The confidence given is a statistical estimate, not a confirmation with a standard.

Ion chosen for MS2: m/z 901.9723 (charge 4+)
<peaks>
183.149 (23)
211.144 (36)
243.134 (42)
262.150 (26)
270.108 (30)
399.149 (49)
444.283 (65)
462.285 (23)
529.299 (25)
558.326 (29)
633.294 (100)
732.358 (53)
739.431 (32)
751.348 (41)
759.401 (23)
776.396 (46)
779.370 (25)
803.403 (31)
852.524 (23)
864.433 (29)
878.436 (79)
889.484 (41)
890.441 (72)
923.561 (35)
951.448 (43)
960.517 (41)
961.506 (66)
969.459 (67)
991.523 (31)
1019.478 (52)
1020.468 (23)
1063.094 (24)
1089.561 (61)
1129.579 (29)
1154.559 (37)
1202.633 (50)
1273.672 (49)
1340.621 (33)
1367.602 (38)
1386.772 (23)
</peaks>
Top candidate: ELLSSYEFPGDEIPIISGSALLALEALM[+15.9949]ANPSIK (90%)
PTMs: oxidation on M28; Formula: C163H262N36O53S; Calculated monoisotopic mass: 3603.8634 Da; Explained intensity: 42%; Measured neutral mass: 3603.860 Da; Stretches of unproven order: E1-L2, L3-F8, P9-E12, P14-L21, M28-A29, P31-K34
Annotated peaks:
- b2, 243.134
- PGD internal, 270.108
- PGDE internal, 399.149
- y4, 444.283
- y5, 558.326
- y7, 776.396
- y8, 889.484
- b8-H2O, 951.448
- y9, 960.517
- b8, 969.459
- y21 2+, 1063.094
- y10, 1089.561
- y11, 1202.633
- y12, 1273.672
- b12, 1367.602
- y13, 1386.772

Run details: The sample was taken from Nicotiana benthamiana. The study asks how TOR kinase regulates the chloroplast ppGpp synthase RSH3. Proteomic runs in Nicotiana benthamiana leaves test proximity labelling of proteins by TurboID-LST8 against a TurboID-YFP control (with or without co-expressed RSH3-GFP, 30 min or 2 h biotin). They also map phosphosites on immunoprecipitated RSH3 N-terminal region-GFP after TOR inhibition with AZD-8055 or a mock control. Conditions of this sample: material: leaf; treatment: biotin labelling; time: 2 h; extract: streptavidin enrichment of biotinylated proteins. The sample was digested using trypsin. Tandem mass spectra were obtained on Q Exactive by means of HCD fragmentation.